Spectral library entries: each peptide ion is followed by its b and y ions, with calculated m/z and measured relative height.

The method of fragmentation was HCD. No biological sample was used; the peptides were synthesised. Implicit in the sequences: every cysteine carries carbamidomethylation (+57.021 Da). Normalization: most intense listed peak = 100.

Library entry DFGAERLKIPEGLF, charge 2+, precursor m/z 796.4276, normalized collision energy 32
1) 562.287 100 y(5)
2) 1030.568 92 b(9)
3) 917.484 43 b(8)
4) 657.346 30 b(12) 2+
5) 713.888 27 b(13) 2+
6) 738.914 21 y(13) 2+
7) 166.086 15 y(1)
8) 320.124 13 b(3)
9) 263.103 11 b(2)
10) 675.371 11 y(6)
11) 628.835 10 b(11) 2+
12) 789.389 10 b(7)
13) 515.788 9 b(9) 2+
14) 676.305 9 b(6)
15) 279.170 7 y(2)
16) 665.380 7 y(12) 2+
17) 564.314 6 b(10) 2+
18) 1313.685 5 b(12)
19) 1329.753 5 y(12)
20) 391.161 4 b(4)
21) 803.466 4 y(7)
22) 1201.694 4 y(10)
23) 1256.663 4 b(11)
24) 336.192 3 y(3)
25) 465.234 3 y(4)
26) 520.204 2 b(5)
27) 536.829 2 y(9) 2+
28) 459.246 1 b(8) 2+
29) 636.869 1 y(11) 2+
30) 1072.651 1 y(9)
31) 1272.731 1 y(11)

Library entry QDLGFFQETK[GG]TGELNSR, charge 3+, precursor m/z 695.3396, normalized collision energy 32
1) 776.390 100 y(7)
2) 675.342 78 y(6)
3) 489.278 26 y(4)
4) 1119.575 24 y(9)
5) 244.093 23 b(2)
6) 1018.528 20 y(8)
7) 1248.618 19 y(10)
8) 376.194 16 y(3)
9) 618.321 13 y(5)
10) 262.151 8 y(2)
11) 357.177 8 b(3)
12) 509.767 8 y(8) 2+
13) 560.291 8 y(9) 2+
14) 762.376 7 y(12) 2+
15) 175.119 6 y(1)
16) 1376.676 6 y(11)
17) 561.267 5 b(5)
18) 705.338 5 b(11) 2+
19) 864.421 5 y(14) 2+
20) 1066.484 4 b(9)
21) 414.198 3 b(4)
22) 708.335 3 b(6)
23) 836.394 3 b(7)
24) 624.813 2 y(10) 2+
25) 733.849 2 b(12) 2+
26) 920.963 2 y(15) 2+
27) 1523.745 2 y(12)
28) 688.842 1 y(11) 2+
29) 835.910 1 y(13) 2+

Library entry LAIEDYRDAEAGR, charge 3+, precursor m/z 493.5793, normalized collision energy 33
1) 647.805 100 y(11) 2+
2) 683.323 81 y(12) 2+
3) 469.228 80 y(8) 2+
4) 591.263 44 y(10) 2+
5) 526.741 25 y(9) 2+
6) 185.128 18 b(2)
7) 303.178 13 y(3)
8) 503.257 8 y(5)
9) 618.284 8 y(6)
10) 175.119 5 y(1)
11) 387.696 3 y(7) 2+

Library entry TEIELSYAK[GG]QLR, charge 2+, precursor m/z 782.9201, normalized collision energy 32
1) 979.532 100 y(7)
2) 231.098 73 b(2)
3) 1092.616 55 y(8)
4) 1221.659 49 y(9)
5) 892.500 41 y(6)
6) 729.437 32 y(5)
7) 344.182 22 b(3)
8) 473.224 22 b(4)
9) 658.399 17 y(4)
10) 1334.743 17 y(10)
11) 175.119 9 y(1)
12) 416.262 9 y(3)
13) 288.203 5 y(2)
14) 546.812 4 y(8) 2+
15) 490.270 3 y(7) 2+
16) 586.308 3 b(5)
17) 667.875 3 y(10) 2+
18) 446.754 2 y(6) 2+
19) 611.333 2 y(9) 2+
20) 673.340 1 b(6)

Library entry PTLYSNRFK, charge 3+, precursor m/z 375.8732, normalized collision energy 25
1) 514.780 100 y(8) 2+
2) 814.421 86 y(6)
3) 651.357 60 y(5)
4) 407.714 53 y(6) 2+
5) 464.256 52 y(7) 2+
6) 199.108 16 b(2)
7) 564.325 12 y(4)
8) 294.181 11 y(2)
9) 326.182 7 y(5) 2+
10) 416.719 7 b(7) 2+
11) 147.113 6 y(1)
12) 312.192 6 b(3)
13) 450.282 4 y(3)
14) 475.255 4 b(4)
15) 490.253 2 b(8) 2+
16) 927.505 2 y(7)

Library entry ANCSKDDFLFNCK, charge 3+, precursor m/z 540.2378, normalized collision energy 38
1) 568.255 100 y(4)
2) 307.143 93 y(2)
3) 421.186 61 y(3)
4) 681.339 30 y(5)
5) 186.087 20 b(2)
6) 791.299 18 b(7)
7) 147.113 15 y(1)
8) 1058.461 11 y(8)
9) 346.118 8 b(3)
10) 828.407 7 y(6)
11) 938.367 7 b(8)
12) 676.272 5 b(6)
13) 943.434 5 y(7)
14) 433.150 2 b(4)
15) 637.298 2 y(10) 2+
16) 717.313 2 y(11) 2+
17) 284.631 1 y(4) 2+
18) 396.153 1 b(7) 2+
19) 1273.588 1 y(10)

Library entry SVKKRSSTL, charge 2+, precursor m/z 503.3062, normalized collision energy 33
1) 819.505 100 y(7)
2) 410.256 88 y(7) 2+
3) 691.410 69 y(6)
4) 563.315 22 y(5)
5) 187.108 15 b(2)
6) 437.759 15 b(8) 2+
7) 459.790 14 y(8) 2+
8) 233.150 7 y(2)
9) 773.463 6 b(7)
10) 132.102 4 y(1)
11) 387.235 3 b(7) 2+

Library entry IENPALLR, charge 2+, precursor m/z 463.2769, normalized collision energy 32
1) 569.377 100 y(5)
2) 683.420 99 y(6)
3) 243.134 47 b(2)
4) 812.462 47 y(7)
5) 285.192 19 y(5) 2+
6) 175.119 14 y(1)
7) 472.324 14 y(4)
8) 288.203 8 y(2)
9) 401.287 8 y(3)
10) 357.177 5 b(3)
11) 342.214 2 y(6) 2+

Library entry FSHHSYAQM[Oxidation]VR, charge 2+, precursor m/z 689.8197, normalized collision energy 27
1) 572.769 100 y(9) 2+
2) 870.414 85 y(7)
3) 1007.473 78 y(8)
4) 372.167 62 b(3)
5) 504.240 40 y(8) 2+
6) 509.226 32 b(4)
7) 783.382 29 y(6)
8) 616.285 22 y(10) 2+
9) 620.318 19 y(5)
10) 596.258 17 b(5)
11) 175.119 9 y(1)
12) 549.281 9 y(4)

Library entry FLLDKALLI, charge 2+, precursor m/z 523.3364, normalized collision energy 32
1) 785.513 100 y(7)
2) 261.160 98 b(2)
3) 132.102 53 y(1)
4) 801.487 44 b(7)
5) 672.429 42 y(6)
6) 245.186 41 y(2)
7) 688.403 38 b(6)
8) 898.597 21 y(8)
9) 914.571 21 b(8)

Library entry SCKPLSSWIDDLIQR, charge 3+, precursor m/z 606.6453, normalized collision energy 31
1) 759.400 100 y(6)
2) 872.484 33 y(7)
3) 644.373 29 y(5)
4) 529.346 21 y(4)
5) 946.445 19 b(8)
6) 416.262 17 y(3)
7) 303.178 10 y(2)
8) 175.119 8 y(1)
9) 248.070 8 b(2)
10) 473.726 5 b(8) 2+
11) 673.334 4 b(6)
12) 586.302 3 b(5)
13) 785.933 3 y(13) 2+
14) 1058.563 3 y(8)
15) 376.165 2 b(3)
16) 1289.583 2 b(11)
17) 436.745 1 y(7) 2+
18) 1059.529 1 b(9)